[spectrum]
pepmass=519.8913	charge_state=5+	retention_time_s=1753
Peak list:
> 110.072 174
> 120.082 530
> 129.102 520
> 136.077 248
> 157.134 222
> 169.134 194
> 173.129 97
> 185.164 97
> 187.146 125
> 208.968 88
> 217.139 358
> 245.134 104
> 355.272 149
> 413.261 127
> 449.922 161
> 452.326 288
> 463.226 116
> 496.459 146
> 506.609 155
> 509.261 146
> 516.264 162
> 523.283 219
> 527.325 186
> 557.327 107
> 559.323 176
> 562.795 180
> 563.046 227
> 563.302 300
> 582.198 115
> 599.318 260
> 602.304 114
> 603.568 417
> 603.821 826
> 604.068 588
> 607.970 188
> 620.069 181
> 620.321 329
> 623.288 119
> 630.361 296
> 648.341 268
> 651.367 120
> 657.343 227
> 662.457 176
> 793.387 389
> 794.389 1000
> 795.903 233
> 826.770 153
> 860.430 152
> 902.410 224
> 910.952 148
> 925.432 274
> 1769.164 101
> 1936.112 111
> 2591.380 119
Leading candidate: KLLPPIITENYGQWKYHEIPR [fairly confident]
Mods: none; Formula: C123H187N31O31; Error: +7.4 ppm; Explained intensity: 23%; Bonds covered: 8 of 20; Source protein: Sulfite reductase (NADPH) (DEACI_0669, A0A8S0X3E4); Protein positions: 13-33; Taxon: Acididesulfobacillus acetoxydans; Observed mass: 2594.420 Da
Identified fragments: 110.072 [immonium H], 136.077 [immonium Y], 169.134 [b3-H2O 2+], 355.272 [b3], 452.326 [b4], 620.321 [y9-NH3 2+], 648.341 [y10-H2O 2+], 651.367 [y5], 657.343 [y10 2+], 662.457 [b6], 795.903 [y12 2+], 860.430 [y13 2+], 902.410 [y14-NH3 2+], 910.952 [y14 2+]

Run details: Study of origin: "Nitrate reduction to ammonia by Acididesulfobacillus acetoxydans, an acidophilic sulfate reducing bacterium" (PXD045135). Taxon: Acididesulfobacillus acetoxydans. Conditions of this sample: strain: DSM 29876; material: cells; medium: anoxic basal medium with glycerol and yeast extract; time: mid-exponential phase; treatment: sulfate as electron acceptor (20 mM sulfate). Digestion protease: trypsin. The fragmentation method was HCD, and the measurements were made on Orbitrap Exploris 480.